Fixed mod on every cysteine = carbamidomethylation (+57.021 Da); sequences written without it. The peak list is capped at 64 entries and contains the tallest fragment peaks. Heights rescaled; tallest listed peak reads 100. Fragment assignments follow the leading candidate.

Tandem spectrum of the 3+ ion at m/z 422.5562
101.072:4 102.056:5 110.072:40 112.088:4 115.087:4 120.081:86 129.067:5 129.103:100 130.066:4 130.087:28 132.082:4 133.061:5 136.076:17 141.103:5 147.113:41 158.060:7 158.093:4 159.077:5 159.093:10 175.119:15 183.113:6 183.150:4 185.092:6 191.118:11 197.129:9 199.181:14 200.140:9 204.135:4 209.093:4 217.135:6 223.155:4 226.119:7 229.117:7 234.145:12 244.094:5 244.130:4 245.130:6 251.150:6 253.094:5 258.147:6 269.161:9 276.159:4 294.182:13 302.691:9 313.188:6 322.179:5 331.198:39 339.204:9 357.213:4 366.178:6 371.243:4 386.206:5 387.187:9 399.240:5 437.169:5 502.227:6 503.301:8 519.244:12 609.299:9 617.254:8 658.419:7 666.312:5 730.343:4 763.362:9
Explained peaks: 101.072 Imm-Q; 102.056 Imm-E; 120.081 Imm-F; 129.103 y1-H2O; 130.066 y2-NH3(2+); 130.087 y1-NH3; 147.113 y1; 200.140 a2; 258.147 y2-H2O; 276.159 y2; 339.204 b3-NH3; 386.206 y3-H2O; 387.187 y3-NH3; 503.301 b4; 519.244 y4; 666.312 y5; 763.362 y6
Call: NLKFPFDQEK
Assignment confidence: 0.99
Not ruled out: none
Mods: none | Calculated monoisotopic mass: 1264.6452 Da | Explained intensity: 47% | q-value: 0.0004 | From protein: Protein disulfide-isomerase (NCU09223, Q7S399) | Residues: 312-321 | Residues the ladder does not order: N1-F4, D7-Q8

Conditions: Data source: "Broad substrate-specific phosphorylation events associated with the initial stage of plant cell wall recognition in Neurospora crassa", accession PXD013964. Sample species: Neurospora crassa. Sample conditions: strain: FGSC 2489; genotype: wild type; medium: Vogel's salts, pre-grown on 2% sucrose; treatment: glucomannodextrins; dose: 2 mM; time: 2 minute; extract: IMAC phosphopeptide enrichment. The peptides result from digestion with trypsin. The data come from Q Exactive.